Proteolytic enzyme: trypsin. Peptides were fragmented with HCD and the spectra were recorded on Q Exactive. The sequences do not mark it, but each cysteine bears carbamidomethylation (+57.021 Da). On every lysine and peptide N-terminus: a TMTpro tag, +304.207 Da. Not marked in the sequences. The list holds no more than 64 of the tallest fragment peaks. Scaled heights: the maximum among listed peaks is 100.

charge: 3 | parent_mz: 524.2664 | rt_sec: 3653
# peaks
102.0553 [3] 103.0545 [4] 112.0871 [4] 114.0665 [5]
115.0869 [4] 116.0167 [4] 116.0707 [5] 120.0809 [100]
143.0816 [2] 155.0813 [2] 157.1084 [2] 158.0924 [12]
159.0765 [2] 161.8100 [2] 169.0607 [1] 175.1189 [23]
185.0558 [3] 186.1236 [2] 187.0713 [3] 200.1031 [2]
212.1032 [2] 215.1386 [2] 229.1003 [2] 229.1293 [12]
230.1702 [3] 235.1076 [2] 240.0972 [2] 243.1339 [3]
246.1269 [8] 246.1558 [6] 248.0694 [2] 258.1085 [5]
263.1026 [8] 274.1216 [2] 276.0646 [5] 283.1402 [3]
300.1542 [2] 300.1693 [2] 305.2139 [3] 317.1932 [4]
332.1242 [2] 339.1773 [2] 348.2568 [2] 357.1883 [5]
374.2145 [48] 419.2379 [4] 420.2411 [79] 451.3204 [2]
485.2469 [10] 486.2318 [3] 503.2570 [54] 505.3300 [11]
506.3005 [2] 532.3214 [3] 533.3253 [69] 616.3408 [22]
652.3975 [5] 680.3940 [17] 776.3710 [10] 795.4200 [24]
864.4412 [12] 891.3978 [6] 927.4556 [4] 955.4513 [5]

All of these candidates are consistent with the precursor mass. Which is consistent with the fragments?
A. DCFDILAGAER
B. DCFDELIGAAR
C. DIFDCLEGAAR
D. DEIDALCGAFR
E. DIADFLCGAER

Option C.

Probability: 0.99
Peak annotations: imm E at 102.0553 | imm R-NH3 at 112.0871 | AA-CO internal at 115.0869 | imm F at 120.0809 | AA internal at 143.0816 | y1-H2O at 157.1084 | y1-NH3 at 158.0924 | EG-CO internal at 159.0765 | EG-H2O internal at 169.0607 | y1 at 175.1189 | EG internal at 187.0713 | GAA internal at 200.1031 | LE-CO internal at 215.1386 | y2-NH3 at 229.1293 | FD-CO internal at 235.1076 | EGA-H2O internal at 240.0972 | LE internal at 243.1339 | CL-CO internal at 246.1269 | y2 at 246.1558 | DC-CO internal at 248.0694 | EGA internal at 258.1085 | FD internal at 263.1026 | CL internal at 274.1216 | DC internal at 276.0646 | LEG internal at 300.1542 | y3-NH3 at 300.1693 | whole tag at 305.2139 | y3 at 317.1932 | y4-NH3 at 357.1883 | y4 at 374.2145 | b1 at 420.2411 | y5-H2O at 485.2469 | y5-NH3 at 486.2318 | y5 at 503.2570 | a2 at 505.3300 | b2 at 533.3253 | y6 at 616.3408 | a3 at 652.3975 | b3 at 680.3940 | y7 at 776.3710 | b4 at 795.4200 | y8 at 891.3978 | a5 at 927.4556 | b5 at 955.4513